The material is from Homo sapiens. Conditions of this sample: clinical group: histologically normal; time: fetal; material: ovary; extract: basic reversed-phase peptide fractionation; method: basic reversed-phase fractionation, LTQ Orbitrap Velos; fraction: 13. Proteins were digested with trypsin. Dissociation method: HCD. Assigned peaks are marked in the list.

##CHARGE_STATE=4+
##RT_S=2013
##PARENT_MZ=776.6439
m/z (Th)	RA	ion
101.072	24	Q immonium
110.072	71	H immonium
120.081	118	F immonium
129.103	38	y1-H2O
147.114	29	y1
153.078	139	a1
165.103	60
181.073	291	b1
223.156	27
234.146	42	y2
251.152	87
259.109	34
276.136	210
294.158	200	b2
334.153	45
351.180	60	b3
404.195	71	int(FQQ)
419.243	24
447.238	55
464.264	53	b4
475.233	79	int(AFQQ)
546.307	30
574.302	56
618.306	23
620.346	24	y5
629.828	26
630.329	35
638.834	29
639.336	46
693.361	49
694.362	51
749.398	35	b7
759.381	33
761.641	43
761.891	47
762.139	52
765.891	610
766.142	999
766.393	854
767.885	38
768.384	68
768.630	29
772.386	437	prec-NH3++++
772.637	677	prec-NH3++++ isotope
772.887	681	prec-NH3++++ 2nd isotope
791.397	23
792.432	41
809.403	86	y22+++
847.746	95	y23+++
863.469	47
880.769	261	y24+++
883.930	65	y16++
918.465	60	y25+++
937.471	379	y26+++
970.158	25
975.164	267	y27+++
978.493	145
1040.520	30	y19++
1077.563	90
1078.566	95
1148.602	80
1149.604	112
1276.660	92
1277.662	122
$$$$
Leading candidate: (carb)-HLGIVDAFQQGKADLSAMSAERDLC(cam)LSK
Conf.: 90%
PTMs: carbamylation on the N-terminus and carbamidomethylation on C25
Elemental formula: C131H215N39O44S2
Cleavages seen: 12 of 27
Protein match: Serpin B9 (SERPINB9, P50453)
Position in protein: 286-313
Measured neutral mass: 3102.546 Da